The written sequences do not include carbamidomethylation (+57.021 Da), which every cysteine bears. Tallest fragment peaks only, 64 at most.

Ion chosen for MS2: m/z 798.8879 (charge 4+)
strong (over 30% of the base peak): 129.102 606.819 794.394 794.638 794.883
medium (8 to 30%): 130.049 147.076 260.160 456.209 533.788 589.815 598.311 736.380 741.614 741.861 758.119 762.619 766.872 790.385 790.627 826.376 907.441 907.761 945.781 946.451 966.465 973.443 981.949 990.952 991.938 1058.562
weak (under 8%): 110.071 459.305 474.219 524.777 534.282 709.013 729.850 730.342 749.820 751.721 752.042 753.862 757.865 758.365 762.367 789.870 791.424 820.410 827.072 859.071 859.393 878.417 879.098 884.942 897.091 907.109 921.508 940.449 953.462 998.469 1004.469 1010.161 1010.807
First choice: ETKN(+0.98)SHQNKGHYQNVVDVREEHSSKLQ
Match probability: 40%
Other possibilities: ETKNSHQNKGHYQ(+0.98)NVVDVREEHSSKLQ (35%); ETKNSHQNKGHYQN(+0.98)VVDVREEHSSKLQ (10%); something unlisted (15%)
Localization is not certain.
Species: Homo sapiens
Peaks accounted for (best match): 110.071 (imm. H), 130.049 (y1-NH3), 147.076 (y1), 260.160 (y2), 456.209 (b4-H2O), 474.219 (b4), 598.311 (y10-NH3^2), 606.819 (y10^2), 709.013 (y18^3), 751.721 (y19^3), 794.394 (p-H2O^4), 794.638 (p-NH3^4), 794.883 (p-NH3^4 isotope), 820.410 (y14^2), 826.376 (b7), 907.109 (y23^3), 907.441 (y23^3 isotope), 940.449 (y8-NH3), 981.949 (b17-H2O^2), 990.952 (b17^2)

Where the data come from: The sample was prepared from Homo sapiens. Sample details: material: ejaculated spermatozoa. Precursors were fragmented using HCD.